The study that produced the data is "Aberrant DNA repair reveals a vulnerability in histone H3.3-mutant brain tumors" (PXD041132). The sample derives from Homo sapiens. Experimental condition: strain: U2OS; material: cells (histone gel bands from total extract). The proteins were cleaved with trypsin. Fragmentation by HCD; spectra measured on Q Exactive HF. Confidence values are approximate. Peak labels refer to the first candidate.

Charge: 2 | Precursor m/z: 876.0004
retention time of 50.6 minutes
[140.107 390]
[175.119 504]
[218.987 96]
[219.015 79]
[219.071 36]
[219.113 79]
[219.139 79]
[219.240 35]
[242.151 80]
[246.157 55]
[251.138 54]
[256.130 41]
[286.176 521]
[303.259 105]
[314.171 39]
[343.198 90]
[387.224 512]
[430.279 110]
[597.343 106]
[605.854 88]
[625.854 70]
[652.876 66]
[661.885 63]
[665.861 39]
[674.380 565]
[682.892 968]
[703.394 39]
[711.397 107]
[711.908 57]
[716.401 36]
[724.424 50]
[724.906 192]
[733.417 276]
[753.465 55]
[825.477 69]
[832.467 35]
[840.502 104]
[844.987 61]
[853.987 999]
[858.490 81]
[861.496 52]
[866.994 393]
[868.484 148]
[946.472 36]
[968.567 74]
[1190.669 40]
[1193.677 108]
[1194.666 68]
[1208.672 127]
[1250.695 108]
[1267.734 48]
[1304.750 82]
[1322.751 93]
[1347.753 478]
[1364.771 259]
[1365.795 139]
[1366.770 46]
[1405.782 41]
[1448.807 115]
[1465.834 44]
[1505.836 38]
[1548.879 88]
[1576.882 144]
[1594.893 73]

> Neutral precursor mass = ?
1749.986 Da = 2 × (m/z − 1.00728).

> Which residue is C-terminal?
Arginine [R].

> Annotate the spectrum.
y1 +R at 175.119, y2 +A at 246.157, y4 +AL at 430.279, y12++ at 605.854, y13 +G at 1267.734, y14 +P at 1364.771, y14++ at 682.892, y15 +T at 1465.834, y15++ at 733.417, y16++ +K(+56.03) at 825.477, b2 +TK(+56.03) at 286.176, b3 +T at 387.224, b15 at 1505.836, b16 +A at 1576.882, y8-NH3 at 840.502, y9-NH3 at 968.567, y12-NH3 at 1193.677, y12-NH3++ at 597.343, y13-NH3 at 1250.695, y13-NH3++ at 625.854, y14-NH3 at 1347.753, y14-NH3++ at 674.380, y15-NH3 at 1448.807, y15-NH3++ at 724.906, a16 at 1548.879, p-H2O++ at 866.994, internal-TPG at 256.130

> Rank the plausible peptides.
TK(+56.03)TPGPGAQSALRALAR
ID confidence: high

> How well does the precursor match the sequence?
From the calculated m/z, 875.9998, an error of +0.7 ppm follows.

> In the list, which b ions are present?
b2, b3, b15 and b16.

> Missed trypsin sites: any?
1: after R13.

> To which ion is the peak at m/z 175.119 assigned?
The signal at m/z 175.119 corresponds to y1, namely the last residue (R), charge 1+.